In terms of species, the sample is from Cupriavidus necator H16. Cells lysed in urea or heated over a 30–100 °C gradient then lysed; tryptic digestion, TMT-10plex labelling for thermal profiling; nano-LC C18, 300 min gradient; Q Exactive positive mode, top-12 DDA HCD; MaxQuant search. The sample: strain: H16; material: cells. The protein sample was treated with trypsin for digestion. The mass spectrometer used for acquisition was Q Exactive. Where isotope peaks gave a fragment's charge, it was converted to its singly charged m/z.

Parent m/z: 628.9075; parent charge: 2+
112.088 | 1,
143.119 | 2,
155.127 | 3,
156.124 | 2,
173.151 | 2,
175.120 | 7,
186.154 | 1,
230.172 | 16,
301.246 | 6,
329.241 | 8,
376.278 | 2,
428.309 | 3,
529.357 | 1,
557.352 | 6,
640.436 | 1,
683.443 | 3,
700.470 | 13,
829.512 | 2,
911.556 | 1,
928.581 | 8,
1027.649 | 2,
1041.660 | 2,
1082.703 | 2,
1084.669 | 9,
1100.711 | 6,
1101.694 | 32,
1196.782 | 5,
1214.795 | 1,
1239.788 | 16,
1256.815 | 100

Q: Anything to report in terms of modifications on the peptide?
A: Yes, the peptide carries a TMT 6/10/11-plex tag on the N-terminus and a TMT 6/10/11-plex tag on K6.

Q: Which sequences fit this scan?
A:
#1 (+229.16)-VVEPAK(+229.16)R | confident

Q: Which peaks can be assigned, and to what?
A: 112.088: immonium R-NH3, 175.120: y_1, 230.172: tag ion, 301.246: a_1, 329.241: b_1, 428.309: b_2, 529.357: a_3, 557.352: b_3, 683.443: y_4-NH3, 700.470: y_4, 829.512: y_5, 911.556: y_6-NH3, 928.581: y_6, 1082.703: b_6, 1256.815: p

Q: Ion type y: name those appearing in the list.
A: y1, y4, y5 and y6.

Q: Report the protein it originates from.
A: Electron transfer flavoprotein subunit beta (fixA, Q0KDG0), residues 220 to 226.